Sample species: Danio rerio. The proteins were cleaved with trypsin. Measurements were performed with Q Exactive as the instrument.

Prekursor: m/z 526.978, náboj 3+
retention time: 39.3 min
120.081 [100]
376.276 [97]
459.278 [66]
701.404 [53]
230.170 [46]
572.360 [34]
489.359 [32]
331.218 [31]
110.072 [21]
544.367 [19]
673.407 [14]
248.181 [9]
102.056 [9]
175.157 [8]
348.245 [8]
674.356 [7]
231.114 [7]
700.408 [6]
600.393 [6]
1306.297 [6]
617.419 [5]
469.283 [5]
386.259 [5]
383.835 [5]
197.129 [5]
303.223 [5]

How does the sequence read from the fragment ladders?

The neutral mass calculated from the precursor m/z 526.978 and charge 3+ is 1577.912 Da.

Starting from water plus a proton (19.018), the y series reads from the C-terminus:
y1 376.276: +357.258 = K(+229.16)
y2 489.359: +113.083 = L/I
y3 617.419: +128.060 = Q
From the last y ion to the intact peptide (MH+): 961.50 = a stretch of undetermined residues

The b-ion series, read from the N-terminus, with a start of 1.007 (one proton):
b1 331.218: +330.211 = T with the terminal +229.16
b2 459.278: +128.060 = Q
b3 572.360: +113.082 = L/I
b4 701.404: +129.044 = E

Between the cleavages of b 701.404 and y 617.419, by the precursor mass: 261.10 = perhaps F + N (order unknown)

These steps get as far as (tmt)-TQLE[261.10 Da]QLK(tmt), leaving the gaps open. L stands for leucine or isoleucine, which have the same mass.

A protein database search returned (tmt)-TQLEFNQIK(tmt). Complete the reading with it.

261.10 = FN (calculated 261.111)
Whole peptide: calculated 1577.918 Da, measured 1577.912.

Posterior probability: 0.99
Matched peaks: 102.06 imm. E, 120.08 imm. F, 230.17 intact tag, 303.22 a(1), 331.22 b(1), 376.28 y(1), 459.28 b(2), 489.36 y(2), 544.37 a(3), 572.36 b(3), 600.39 y(3)-17, 617.42 y(3), 673.41 a(4), 701.40 b(4)